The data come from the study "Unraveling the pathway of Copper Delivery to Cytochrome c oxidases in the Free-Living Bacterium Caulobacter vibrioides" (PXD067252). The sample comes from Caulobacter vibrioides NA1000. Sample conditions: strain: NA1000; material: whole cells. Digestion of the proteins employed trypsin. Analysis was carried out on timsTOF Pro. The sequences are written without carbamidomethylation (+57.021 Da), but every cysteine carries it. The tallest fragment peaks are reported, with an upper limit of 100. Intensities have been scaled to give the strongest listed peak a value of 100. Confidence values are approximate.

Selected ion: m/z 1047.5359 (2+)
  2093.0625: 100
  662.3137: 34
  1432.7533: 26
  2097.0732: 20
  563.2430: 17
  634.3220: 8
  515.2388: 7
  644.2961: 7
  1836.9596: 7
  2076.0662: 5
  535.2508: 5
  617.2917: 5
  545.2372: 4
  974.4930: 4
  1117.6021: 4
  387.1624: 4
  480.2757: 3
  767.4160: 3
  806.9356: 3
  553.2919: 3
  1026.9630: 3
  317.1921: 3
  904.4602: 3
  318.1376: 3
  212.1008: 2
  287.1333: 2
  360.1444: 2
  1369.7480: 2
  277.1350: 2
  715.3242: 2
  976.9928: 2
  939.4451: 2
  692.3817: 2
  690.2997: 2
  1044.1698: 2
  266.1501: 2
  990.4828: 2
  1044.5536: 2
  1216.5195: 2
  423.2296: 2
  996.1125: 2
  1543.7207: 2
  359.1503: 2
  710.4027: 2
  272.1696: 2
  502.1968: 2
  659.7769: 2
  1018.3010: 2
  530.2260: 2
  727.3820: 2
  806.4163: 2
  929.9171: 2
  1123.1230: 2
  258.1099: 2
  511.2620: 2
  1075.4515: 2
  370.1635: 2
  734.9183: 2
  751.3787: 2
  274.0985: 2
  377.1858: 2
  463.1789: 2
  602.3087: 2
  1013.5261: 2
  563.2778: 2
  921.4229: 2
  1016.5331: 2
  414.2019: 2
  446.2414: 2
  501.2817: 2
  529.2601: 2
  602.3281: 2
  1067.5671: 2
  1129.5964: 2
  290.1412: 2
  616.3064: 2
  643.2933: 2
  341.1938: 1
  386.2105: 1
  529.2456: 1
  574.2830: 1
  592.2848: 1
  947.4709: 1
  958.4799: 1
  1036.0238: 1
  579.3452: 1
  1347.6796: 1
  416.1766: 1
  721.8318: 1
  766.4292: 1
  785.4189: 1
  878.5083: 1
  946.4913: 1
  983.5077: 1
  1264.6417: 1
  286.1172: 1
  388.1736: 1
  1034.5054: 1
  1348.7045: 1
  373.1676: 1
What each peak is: {"480.2757": "y4", "579.3452": "y5 +V", "878.5083": "y8 +GLE", "1432.7533": "y14", "1836.9596": "y18", "258.1099": "b3 +AAD", "359.1503": "b4 +T", "416.1766": "b5 +G", "563.2430": "b6 +F", "662.3137": "b7 +V", "545.2372": "b6-H2O", "644.2961": "b7-H2O", "535.2508": "a6", "634.3220": "a7"}
Best hit: AADTGFVPM[+15.9949]AAPAGLEVGYIK (good)
Modified residues: oxidation on M9
Formula: C95H148N22O29S
Calculated monoisotopic mass: 2093.0503 Da
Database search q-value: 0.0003
Protein match: peptidylprolyl isomerase (CCNA_01654, A0A0H3C747)
Organism: Caulobacter vibrioides
Residues the ladder does not order: A1-D3, P8-A13, G14-E16, G18-K21